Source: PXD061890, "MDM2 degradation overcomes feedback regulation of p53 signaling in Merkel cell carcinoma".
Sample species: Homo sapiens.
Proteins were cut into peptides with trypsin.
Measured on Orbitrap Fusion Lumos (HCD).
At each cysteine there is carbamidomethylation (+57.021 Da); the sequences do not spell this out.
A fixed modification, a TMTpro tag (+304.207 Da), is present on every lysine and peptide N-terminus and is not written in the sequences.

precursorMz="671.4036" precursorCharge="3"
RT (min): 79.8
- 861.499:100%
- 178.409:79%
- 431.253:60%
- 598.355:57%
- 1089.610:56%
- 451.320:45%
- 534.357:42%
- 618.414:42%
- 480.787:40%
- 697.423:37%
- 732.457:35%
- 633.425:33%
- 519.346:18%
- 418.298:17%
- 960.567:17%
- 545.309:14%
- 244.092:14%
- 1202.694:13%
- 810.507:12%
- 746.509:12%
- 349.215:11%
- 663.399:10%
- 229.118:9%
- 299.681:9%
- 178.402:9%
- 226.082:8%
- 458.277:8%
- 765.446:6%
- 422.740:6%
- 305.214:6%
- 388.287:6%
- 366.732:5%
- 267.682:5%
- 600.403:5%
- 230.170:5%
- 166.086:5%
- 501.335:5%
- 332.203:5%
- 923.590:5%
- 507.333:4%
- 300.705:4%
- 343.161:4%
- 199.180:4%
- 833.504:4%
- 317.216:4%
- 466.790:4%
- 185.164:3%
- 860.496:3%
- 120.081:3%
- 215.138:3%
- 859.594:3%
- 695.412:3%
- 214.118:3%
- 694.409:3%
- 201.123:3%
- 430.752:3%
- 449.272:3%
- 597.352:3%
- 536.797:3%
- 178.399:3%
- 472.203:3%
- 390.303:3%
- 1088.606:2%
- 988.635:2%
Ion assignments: {"int. TV": 201.123, "int. VN": 214.118, "int. NE-H2O": 226.082, "int. EV": 229.118, "int. NE": 244.092, "y2-CH4SO++": 267.682, "y2++": 299.681, "whole tag": 305.214, "y3-CH4SO++": 317.216, "int. VNE": 343.161, "y3++": 349.215, "a1+": 390.303, "b1+": 418.298, "y1+": 451.320, "int. NEVE": 472.203, "b2-H2O+": 501.335, "b2+": 519.346, "y2-CH4SO+": 534.357, "y2+": 598.355, "b3-H2O+": 600.403, "b3+": 618.414, "y3-CH4SO+": 633.425, "y3+": 697.423, "b4+": 732.457, "y4-CH4SO+": 746.509, "y4+": 810.507, "a5+": 833.504, "y5-CH4SO+": 859.594, "b5+": 861.499, "y5+": 923.590, "b6+": 960.567, "y6-CH4SO+": 988.635, "b7+": 1089.610, "b8+": 1202.694}
Best match: ITVNEVELLVM[+15.9949]K (0.99)
Chemical formula: C78[13C]14H160N16[15N]4O26S
Monoisotopic mass: 2011.1884 Da
Precursor mass error: +0.3 ppm
Matched intensity: 67%
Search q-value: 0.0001
Order taken from the database: none